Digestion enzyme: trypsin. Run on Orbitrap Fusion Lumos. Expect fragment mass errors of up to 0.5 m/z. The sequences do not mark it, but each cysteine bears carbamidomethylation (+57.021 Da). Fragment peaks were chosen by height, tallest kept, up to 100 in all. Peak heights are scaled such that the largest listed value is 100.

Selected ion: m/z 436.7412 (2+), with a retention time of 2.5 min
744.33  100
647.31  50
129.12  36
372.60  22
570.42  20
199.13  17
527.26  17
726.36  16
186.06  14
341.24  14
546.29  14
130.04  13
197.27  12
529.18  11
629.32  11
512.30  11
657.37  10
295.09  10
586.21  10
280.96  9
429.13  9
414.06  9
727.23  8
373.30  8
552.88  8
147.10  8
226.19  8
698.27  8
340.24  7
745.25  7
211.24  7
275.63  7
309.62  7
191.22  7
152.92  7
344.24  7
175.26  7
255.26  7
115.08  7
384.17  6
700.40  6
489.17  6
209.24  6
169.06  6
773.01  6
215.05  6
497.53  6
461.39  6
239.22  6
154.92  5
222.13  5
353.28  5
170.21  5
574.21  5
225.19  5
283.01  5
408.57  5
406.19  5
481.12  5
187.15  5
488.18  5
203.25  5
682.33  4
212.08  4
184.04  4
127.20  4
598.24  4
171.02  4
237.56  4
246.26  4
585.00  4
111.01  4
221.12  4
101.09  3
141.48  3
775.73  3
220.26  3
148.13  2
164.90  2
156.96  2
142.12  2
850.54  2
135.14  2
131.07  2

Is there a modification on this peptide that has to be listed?
No, none to report.

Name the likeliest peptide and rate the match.
KPTGQWR, probability 99%

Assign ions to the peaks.
175.26: y1 | 489.17: y3 | 546.29: y4 | 647.31: y5 | 744.33: y6 | 372.60: y6²⁺ | 226.19: b2 | 384.17: b4 | 512.30: b5 | 698.27: b6 | 529.18: y4-NH3 | 629.32: y5-H2O | 726.36: y6-H2O | 209.24: b2-NH3 | 101.09: a1 | 727.23: y6-H2O iso1 | 745.25: y6 iso1

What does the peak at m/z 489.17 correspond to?
m/z 489.17 corresponds to y3, i.e. the last 3 residues (QWR), charge 1+.

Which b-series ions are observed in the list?
b2, b4, b5 and b6.